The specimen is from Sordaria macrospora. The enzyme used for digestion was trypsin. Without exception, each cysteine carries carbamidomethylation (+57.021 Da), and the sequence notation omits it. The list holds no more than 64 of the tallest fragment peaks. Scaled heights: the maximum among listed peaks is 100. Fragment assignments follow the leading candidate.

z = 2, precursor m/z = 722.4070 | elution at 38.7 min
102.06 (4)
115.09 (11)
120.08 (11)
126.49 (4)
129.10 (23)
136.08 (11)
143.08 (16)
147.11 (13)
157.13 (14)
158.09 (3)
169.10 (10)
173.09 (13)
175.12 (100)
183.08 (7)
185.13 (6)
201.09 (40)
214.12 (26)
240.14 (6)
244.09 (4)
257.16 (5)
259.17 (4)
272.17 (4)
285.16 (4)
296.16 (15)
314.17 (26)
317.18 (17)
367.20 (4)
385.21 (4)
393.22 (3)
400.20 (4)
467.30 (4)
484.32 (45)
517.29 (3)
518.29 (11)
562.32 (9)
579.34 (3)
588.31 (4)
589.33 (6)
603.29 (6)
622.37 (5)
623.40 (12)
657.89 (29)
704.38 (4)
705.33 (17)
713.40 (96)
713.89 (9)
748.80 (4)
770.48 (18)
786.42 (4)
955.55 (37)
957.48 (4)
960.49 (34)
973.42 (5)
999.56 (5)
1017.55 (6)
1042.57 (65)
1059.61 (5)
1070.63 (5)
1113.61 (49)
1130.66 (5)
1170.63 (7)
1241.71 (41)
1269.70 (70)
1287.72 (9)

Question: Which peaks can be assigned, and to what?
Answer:
m/z 175.12: y1+
m/z 484.32: y4+
m/z 1059.61: y9+
m/z 622.37: y11++
m/z 657.89: y12++
m/z 201.09: b2+
m/z 314.17: b3+
m/z 385.21: b4+
m/z 960.49: b9+
m/z 1170.63: b11+
m/z 1269.70: b12+
m/z 158.09: y1-NH3+
m/z 257.16: y2-NH3+
m/z 467.30: y4-NH3+
m/z 623.40: y5-NH3+
m/z 770.48: y6-NH3+
m/z 955.55: y8-NH3+
m/z 1042.57: y9-NH3+
m/z 1113.61: y10-NH3+
m/z 183.08: b2-H2O+
m/z 296.16: b3-H2O+
m/z 367.20: b4-H2O+
m/z 102.06: a1+
m/z 173.09: a2+
m/z 1241.71: a12+
m/z 713.40: precursor-H2O++
m/z 713.89: precursor-NH3++
m/z 157.13: int. AL-CO
m/z 185.13: int. AL
m/z 120.08: immonium F

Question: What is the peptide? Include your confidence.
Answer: EALASGQFRPLVR
Confidence: 99%
Lower-ranked matches: none in contention